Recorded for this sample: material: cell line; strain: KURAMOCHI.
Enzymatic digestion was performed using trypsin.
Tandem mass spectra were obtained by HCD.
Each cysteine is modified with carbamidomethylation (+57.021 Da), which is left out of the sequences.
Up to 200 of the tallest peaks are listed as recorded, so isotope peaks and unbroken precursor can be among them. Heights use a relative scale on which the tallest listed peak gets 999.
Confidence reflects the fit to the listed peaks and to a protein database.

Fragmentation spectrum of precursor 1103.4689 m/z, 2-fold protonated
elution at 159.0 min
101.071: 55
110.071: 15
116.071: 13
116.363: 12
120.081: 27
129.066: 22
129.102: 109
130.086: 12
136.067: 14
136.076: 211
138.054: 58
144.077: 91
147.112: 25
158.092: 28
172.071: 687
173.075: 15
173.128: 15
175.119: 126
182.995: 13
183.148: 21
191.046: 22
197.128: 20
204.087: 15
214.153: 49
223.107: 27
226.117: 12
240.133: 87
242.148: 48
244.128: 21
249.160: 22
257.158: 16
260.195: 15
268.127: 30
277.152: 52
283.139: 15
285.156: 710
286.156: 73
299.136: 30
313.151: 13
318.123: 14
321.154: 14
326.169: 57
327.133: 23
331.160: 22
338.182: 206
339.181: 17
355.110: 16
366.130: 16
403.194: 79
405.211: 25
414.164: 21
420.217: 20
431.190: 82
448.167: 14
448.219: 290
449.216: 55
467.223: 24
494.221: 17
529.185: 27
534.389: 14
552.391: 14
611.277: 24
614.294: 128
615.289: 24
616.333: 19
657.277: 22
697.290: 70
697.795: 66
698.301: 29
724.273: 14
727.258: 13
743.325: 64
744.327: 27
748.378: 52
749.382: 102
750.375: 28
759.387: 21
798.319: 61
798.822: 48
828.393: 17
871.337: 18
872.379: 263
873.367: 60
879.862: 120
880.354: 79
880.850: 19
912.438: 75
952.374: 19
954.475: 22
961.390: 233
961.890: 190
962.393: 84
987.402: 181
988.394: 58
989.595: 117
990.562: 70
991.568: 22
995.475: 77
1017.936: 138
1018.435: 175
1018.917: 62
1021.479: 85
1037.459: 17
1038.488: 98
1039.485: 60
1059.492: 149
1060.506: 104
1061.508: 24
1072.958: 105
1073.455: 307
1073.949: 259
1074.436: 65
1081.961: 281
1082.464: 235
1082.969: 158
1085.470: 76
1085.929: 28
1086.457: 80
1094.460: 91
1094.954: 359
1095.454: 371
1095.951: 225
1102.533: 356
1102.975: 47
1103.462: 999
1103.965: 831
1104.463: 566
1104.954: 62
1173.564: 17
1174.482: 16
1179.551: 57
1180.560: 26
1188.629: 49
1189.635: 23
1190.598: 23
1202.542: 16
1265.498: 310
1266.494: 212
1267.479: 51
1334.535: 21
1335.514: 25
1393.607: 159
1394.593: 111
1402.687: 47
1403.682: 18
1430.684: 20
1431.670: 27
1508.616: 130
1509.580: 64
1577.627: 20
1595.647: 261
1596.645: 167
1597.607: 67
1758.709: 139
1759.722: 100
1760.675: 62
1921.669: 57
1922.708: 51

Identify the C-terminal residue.
R, arginine.

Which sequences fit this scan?
[Carbamyl]-QIYYSDKYDDEEFEYR
P(correct): 99%

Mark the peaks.
175.119 y1, 338.182 y2, 467.223 y3, 614.294 y4, 743.325 y5, 872.379 y6, 987.402 y7, 1265.498 y9, 1393.607 y10, 697.290 y10^2, 1508.616 y11, 1595.647 y12, 798.319 y12^2, 1758.709 y13, 879.862 y13^2, 961.390 y14^2, 1017.936 y15^2, 172.071 b1, 285.156 b2, 448.219 b3, 611.277 b4, 1334.535 b10, 158.092 y1-NH3, 321.154 y2-NH3, 449.216 y3-H2O, 1577.627 y12-H2O, 871.337 y13-NH3^2, 952.374 y14-H2O^2, 268.127 b2-NH3, 431.190 b3-NH3, 144.077 a1, 257.158 a2, 420.217 a3, 1094.460 prec-H2O^2, 1094.954 prec-NH3^2, 1103.462 prec^2, 244.128 int. DK, 249.160 int. IY-CO, 277.152 int. IY, 299.136 int. YY-CO, 313.151 int. SDK-H2O, 327.133 int. YY, 331.160 int. SDK, 366.130 int. YSD, 414.164 int. YYS, 494.221 int. YSDK, 101.071 imm Q, 120.081 imm F, 136.076 imm Y, 173.075 b1 M+1, 286.156 b2 M+1, 697.795 y10^2 M+1, 698.301 y10^2 M+2, 744.327 y5 M+1, 798.822 y12^2 M+1, 961.890 y14^2 M+1, 962.393 y14^2 M+2, 1018.435 y15^2 M+1, 1095.454 prec-NH3^2 M+1, 1095.951 prec-NH3^2 M+2, 1103.965 prec^2 M+1, 1104.463 prec^2 M+2, 1266.494 y9 M+1, 1596.645 y12 M+1, 1759.722 y13 M+1